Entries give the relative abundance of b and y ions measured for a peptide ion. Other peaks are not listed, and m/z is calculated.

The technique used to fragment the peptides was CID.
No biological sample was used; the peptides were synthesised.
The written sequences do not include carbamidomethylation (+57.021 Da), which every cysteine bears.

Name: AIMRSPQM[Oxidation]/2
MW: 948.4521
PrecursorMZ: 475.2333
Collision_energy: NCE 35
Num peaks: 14
166.053 14 y1
185.128 23 b2
236.639 1 b4²⁺
294.112 2 y2
316.169 3 b3
383.173 29 y6²⁺
391.165 17 y3
392.710 6 b7²⁺
439.715 7 y7²⁺
559.302 16 b5
634.298 22 y5
656.355 3 b6
765.338 100 y6
784.413 36 b7

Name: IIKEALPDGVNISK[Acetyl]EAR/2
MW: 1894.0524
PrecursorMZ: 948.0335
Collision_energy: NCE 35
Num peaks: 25
484.313 4 b4
545.304 1 y4
555.350 7 b5
565.794 2 y10²⁺
614.320 1 y11²⁺
632.336 5 y5
668.434 32 b6
670.862 2 y12²⁺
745.420 2 y6
765.487 1 b7
834.949 17 y15²⁺
859.463 9 y7
860.978 3 b16²⁺
880.514 10 b8
891.491 2 y16²⁺
1015.553 20 y9
1036.604 4 b10
1130.580 3 y10
1227.633 100 y11
1263.731 3 b12
1340.717 11 y12
1411.754 7 y13
1520.868 1 b14
1540.797 5 y14
1649.911 1 b15

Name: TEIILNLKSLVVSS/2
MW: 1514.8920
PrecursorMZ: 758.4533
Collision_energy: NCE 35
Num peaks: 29
231.098 3 b2
292.150 10 y3
344.182 10 b3
391.219 7 y4
457.266 12 b4
504.303 3 y5
530.324 3 y10²⁺
563.348 5 b10²⁺
570.350 15 b5
586.866 2 y11²⁺
591.335 9 y6
612.882 33 b11²⁺
643.408 15 y12²⁺
662.416 100 b12²⁺
684.393 15 b6
705.932 49 b13²⁺
707.929 3 y13²⁺
719.430 19 y7
797.477 20 b7
832.514 7 y8
925.572 7 b8
946.557 22 y9
1012.604 5 b9
1059.641 15 y10
1125.688 29 b10
1172.725 7 y11
1224.756 73 b11
1285.809 2 y12
1323.825 29 b12

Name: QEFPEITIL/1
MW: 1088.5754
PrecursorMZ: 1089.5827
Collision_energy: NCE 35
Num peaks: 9
405.177 8 b3
459.318 2 y4
588.360 3 y5
631.272 6 b5
685.413 46 y6
744.356 38 b6
832.482 27 y7
845.404 34 b7
958.488 100 b8

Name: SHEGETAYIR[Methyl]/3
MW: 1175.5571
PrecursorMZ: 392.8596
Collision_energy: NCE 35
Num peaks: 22
151.613 1 y2²⁺
189.135 5 y1
225.098 2 b2
233.145 26 y3²⁺
268.663 13 y4²⁺
270.606 3 b5²⁺
302.219 31 y2
319.187 14 y5²⁺
321.130 13 b6²⁺
354.141 2 b3
356.648 81 b7²⁺
383.708 16 y6²⁺
411.162 1 b4
438.180 18 b8²⁺
465.282 100 y3
476.740 1 y8²⁺
494.722 5 b9²⁺
536.319 11 y4
540.205 8 b5
637.367 1 y5
641.253 7 b6
712.290 11 b7

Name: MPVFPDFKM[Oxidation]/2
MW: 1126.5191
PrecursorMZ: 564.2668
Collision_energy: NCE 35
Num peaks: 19
166.053 3 y1
229.101 4 b2
294.148 3 y2
327.152 6 y5²⁺
328.169 46 b3
400.686 2 y6²⁺
441.217 44 y3
450.220 1 y7²⁺
475.237 33 b4
481.744 1 b8²⁺
498.747 73 y8²⁺
556.244 5 y4
653.296 100 y5
687.317 37 b6
800.365 57 y6
834.385 6 b7
899.433 21 y7
962.480 18 b8
996.486 13 y8

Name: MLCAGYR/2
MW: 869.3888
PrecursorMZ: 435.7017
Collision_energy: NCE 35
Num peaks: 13
175.119 3 y1
245.132 22 b2
313.639 15 y5²⁺
338.182 3 y2
370.181 6 y6²⁺
395.204 14 y3
405.162 16 b3
466.241 26 y4
476.200 4 b4
533.221 2 b5
626.271 100 y5
696.284 1 b6
739.356 11 y6

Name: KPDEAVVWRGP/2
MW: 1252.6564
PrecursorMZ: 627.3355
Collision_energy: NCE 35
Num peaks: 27
226.155 22 b2
307.674 2 y5²⁺
320.669 1 b6²⁺
329.193 16 y3
341.182 19 b3
357.208 12 y6²⁺
370.203 2 b7²⁺
392.727 2 y7²⁺
457.248 4 y8²⁺
463.243 4 b8²⁺
470.225 14 b4
514.762 12 y9²⁺
515.273 58 y4
541.262 49 b5
563.288 30 y10²⁺
569.804 55 b10²⁺
614.341 75 y5
640.330 21 b6
713.409 60 y6
739.398 31 b7
784.446 63 y7
913.489 100 y8
925.478 11 b8
1028.516 79 y9
1081.579 2 b9
1125.569 88 y10
1138.600 9 b10

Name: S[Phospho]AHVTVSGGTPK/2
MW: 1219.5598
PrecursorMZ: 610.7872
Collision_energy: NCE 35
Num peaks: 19
244.166 21 y2
345.213 5 y3
376.102 18 b3
402.235 2 y4
459.256 9 y5
475.170 24 b4
489.208 1 b10²⁺
491.769 79 y10²⁺
527.288 28 y11²⁺
546.288 28 y6
576.218 6 b5
645.357 20 y7
675.286 6 b6
746.404 91 y8
762.318 1 b7
819.340 1 b8
845.473 100 y9
876.361 2 b9
977.409 12 b10

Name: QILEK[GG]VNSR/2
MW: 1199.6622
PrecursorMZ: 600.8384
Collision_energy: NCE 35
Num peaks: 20
175.119 5 y1
242.150 14 b2
262.151 20 y2
355.234 10 b3
359.204 8 y5²⁺
376.194 67 y3
413.245 2 b6²⁺
423.725 35 y6²⁺
470.267 1 b7²⁺
475.262 75 y4
480.267 48 y7²⁺
484.277 12 b4
536.809 9 y8²⁺
717.400 64 y5
726.414 10 b5
825.483 14 b6
846.443 41 y6
939.526 7 b7
959.527 100 y7
1026.558 3 b8